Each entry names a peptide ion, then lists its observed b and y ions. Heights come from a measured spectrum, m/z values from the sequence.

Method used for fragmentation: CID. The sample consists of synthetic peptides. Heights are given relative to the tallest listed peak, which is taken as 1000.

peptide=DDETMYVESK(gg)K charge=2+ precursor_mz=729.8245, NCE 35
#1 231.061	60 "b2+"
#2 360.104	70 "b3+"
#3 389.251	70 "y2+"
#4 461.151	150 "b4+"
#5 476.283	340 "y3+"
#6 499.752	60 "y7++"
#7 550.276	40 "y8++"
#8 592.192	130 "b5+"
#9 605.325	720 "y4+"
#10 614.798	170 "y9++"
#11 672.311	320 "y10++"
#12 704.394	660 "y5+"
#13 755.255	140 "b6+"
#14 854.324	140 "b7+"
#15 867.457	1000 "y6+"
#16 983.366	80 "b8+"
#17 998.498	380 "y7+"
#18 1070.398	20 "b9+"
#19 1099.545	210 "y8+"
#20 1228.588	10 "y9+"
#21 1312.536	30 "b10+"

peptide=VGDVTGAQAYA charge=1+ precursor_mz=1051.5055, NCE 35
#1 452.214	30 "y4+"
#2 523.251	20 "y5+"
#3 529.262	20 "b6+"
#4 580.273	20 "y6+"
#5 600.299	100 "b7+"
#6 681.320	110 "y7+"
#7 728.357	220 "b8+"
#8 780.389	20 "y8+"
#9 799.394	620 "b9+"
#10 962.458	1000 "b10+"

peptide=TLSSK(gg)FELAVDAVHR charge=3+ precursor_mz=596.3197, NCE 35
#1 175.119	10 "y1+"
#2 215.139	110 "b2+"
#3 241.645	30 "y4++"
#4 299.159	20 "y5++"
#5 302.171	20 "b3+"
#6 312.178	50 "y2+"
#7 348.693	40 "y6++"
#8 384.212	30 "y7++"
#9 389.203	70 "b4+"
#10 411.246	70 "y3+"
#11 440.754	50 "y8++"
#12 454.230	20 "b7++"
#13 482.283	190 "y4+"
#14 505.275	30 "y9++"
#15 510.772	40 "b8++"
#16 546.290	60 "b9++"
#17 578.809	300 "y10++"
#18 631.341	40 "b5+"
#19 653.338	30 "b11++"
#20 688.856	50 "b12++"
#21 696.379	140 "y6+"
#22 699.878	80 "y11++"
#23 738.391	40 "b13++"
#24 743.394	230 "y12++"
#25 767.416	80 "y7+"
#26 778.409	80 "b6+"
#27 786.910	1000 "y13++"
#28 806.920	90 "b14++"
#29 843.452	10 "y14++"
#30 880.500	20 "y8+"
#31 907.452	20 "b7+"
#32 1020.536	20 "b8+"
#33 1091.573	40 "b9+"

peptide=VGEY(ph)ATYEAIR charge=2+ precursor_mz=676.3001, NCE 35
#1 286.140	80 "b3+"
#2 288.203	180 "y2+"
#3 359.240	530 "y3+"
#4 376.701	10 "y6++"
#5 412.219	60 "y7++"
#6 488.283	770 "y4+"
#7 529.169	340 "b4+"
#8 598.255	370 "y9++"
#9 600.207	220 "b5+"
#10 626.766	1000 "y10++"
#11 651.346	840 "y5+"
#12 701.254	60 "b6+"
#13 752.394	930 "y6+"
#14 823.431	760 "y7+"
#15 864.318	140 "b7+"
#16 993.360	170 "b8+"
#17 1064.397	140 "b9+"
#18 1066.460	520 "y8+"
#19 1177.481	260 "b10+"
#20 1195.503	50 "y9+"
#21 1252.525	120 "y10+"